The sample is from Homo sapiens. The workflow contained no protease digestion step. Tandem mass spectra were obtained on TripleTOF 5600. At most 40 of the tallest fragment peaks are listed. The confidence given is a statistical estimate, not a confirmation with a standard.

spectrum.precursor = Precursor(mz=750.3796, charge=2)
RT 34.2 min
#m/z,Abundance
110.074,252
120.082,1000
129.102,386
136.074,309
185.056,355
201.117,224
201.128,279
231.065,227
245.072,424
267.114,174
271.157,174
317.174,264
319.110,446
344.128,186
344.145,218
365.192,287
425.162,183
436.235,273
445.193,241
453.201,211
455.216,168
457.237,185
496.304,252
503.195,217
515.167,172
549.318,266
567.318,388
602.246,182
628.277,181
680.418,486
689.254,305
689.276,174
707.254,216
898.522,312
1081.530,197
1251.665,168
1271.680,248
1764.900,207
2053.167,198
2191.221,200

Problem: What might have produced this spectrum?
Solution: LDDEEFALANHLI - confident

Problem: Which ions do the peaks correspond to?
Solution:
imm(F) 120.082
y6 680.418
y5 567.318
y8 898.522
int(NHL) 365.192
a2 201.128
int(LANH) 436.235
imm(H) 110.074
y4 496.304
y11 1271.680
b3 344.145
b5 602.246
b11^2 628.277

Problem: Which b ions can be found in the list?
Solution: b3, b5 and b11.

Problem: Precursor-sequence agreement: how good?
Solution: The theoretical value, m/z 750.3725, yields a relative error of +9.5 ppm.

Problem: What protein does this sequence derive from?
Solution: EH domain-containing protein 1 (EHD1, Q9H4M9), residues 496 to 508.

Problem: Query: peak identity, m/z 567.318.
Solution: The annotation at m/z 567.318 is y5, which stands for the last 5 residues (ANHLI), charge 1+.